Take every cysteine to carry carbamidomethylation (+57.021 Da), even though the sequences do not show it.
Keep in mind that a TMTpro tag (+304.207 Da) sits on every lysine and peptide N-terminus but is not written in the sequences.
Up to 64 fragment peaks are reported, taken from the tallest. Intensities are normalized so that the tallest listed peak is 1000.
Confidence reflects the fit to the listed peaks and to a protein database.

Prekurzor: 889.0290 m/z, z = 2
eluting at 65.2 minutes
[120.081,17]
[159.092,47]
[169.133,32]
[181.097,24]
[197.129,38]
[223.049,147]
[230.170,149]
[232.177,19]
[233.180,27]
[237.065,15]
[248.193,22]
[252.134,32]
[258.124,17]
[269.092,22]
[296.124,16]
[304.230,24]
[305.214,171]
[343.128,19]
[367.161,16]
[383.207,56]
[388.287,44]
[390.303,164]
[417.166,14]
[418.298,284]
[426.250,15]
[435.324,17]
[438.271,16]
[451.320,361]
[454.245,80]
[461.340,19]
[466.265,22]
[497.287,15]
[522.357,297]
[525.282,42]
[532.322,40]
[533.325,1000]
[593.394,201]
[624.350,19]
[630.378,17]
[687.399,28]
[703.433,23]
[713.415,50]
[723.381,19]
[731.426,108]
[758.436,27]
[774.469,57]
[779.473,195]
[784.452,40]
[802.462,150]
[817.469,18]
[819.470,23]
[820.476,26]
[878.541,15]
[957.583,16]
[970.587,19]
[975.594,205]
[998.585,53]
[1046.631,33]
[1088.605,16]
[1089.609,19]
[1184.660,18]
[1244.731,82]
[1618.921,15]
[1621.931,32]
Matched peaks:
mz,ion
533.325,b2
451.320,y1
522.357,y2
418.298,b1
975.594,y6
593.394,y3
779.473,y4
305.214,whole tag
390.303,a1
802.462,b5
731.426,b4
1244.731,y9
454.245,internal APVW
774.469,a5
383.207,internal PVW
998.585,b7
713.415,b4-H2O
159.092,immonium W
525.282,internal PVWAA
784.452,b5-H2O
197.129,internal PV
1046.631,y7
169.133,internal PV-CO
703.433,a4
466.265,internal PTAPV
970.587,a7
1184.660,b8
258.124,internal WA
630.378,b3
878.541,y5
Interpretation: LDPTAPVWAAK
Confidence: near certain
PTMs: only the fixed ones
Molecular formula: C71[13C]14H135N15[15N]4O21
Precursor error: +0.2 ppm
Backbone bonds with an ion: 10 of 10
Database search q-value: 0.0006
From protein: SH3 and multiple ankyrin repeat domains protein 3 (Shank3, Q9JLU4)
Observed mass: 1776.043 Da
Residues whose order the peaks leave open: none

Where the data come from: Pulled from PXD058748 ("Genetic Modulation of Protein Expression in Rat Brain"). Material from Rattus norvegicus was analysed. Sample conditions: material: whole brain. Protease for the digest: trypsin. Instrument = Orbitrap Fusion; fragmentation = HCD.